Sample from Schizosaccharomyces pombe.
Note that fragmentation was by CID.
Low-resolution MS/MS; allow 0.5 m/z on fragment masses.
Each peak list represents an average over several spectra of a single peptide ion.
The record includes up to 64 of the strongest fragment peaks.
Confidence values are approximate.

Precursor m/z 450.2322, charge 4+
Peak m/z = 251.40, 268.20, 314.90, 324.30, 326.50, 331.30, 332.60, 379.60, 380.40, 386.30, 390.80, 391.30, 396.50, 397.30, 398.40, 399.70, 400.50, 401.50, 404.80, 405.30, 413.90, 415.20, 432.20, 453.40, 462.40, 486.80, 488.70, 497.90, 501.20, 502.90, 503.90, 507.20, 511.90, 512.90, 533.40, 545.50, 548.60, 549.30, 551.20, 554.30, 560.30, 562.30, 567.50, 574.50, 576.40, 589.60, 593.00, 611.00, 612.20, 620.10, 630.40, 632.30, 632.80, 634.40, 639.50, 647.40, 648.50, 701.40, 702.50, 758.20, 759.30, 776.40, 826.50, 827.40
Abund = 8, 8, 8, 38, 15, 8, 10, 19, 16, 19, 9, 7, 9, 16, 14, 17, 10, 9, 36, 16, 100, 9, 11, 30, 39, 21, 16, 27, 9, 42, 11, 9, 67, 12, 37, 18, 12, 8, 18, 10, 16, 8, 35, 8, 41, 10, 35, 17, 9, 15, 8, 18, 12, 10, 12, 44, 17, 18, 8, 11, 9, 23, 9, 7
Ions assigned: y3 = 397.30; y5 = 647.40; y5^2+ = 324.30; y6 = 776.40; y8^2+ = 486.80; y11^2+ = 632.30; b7^2+ = 413.90; b8^2+ = 462.40; b9^2+ = 511.90; b10^2+ = 576.40; b11^2+ = 620.10; b7-H2O^2+ = 404.80; b8-H2O^2+ = 453.40; b9-H2O^2+ = 502.90; b10-H2O^2+ = 567.50; y4 or y9^2+ = 560.30; b14^2+ or b7 = 826.50; y5 isotope = 648.50
Candidates, best first:
- HFLHSGFPVESYLHK, probability 0.99
Chemical formula: C86H120N22O21
Organism: Schizosaccharomyces pombe
Order not fixed by the main ion series: H1-H4, S5-F7, L13-K15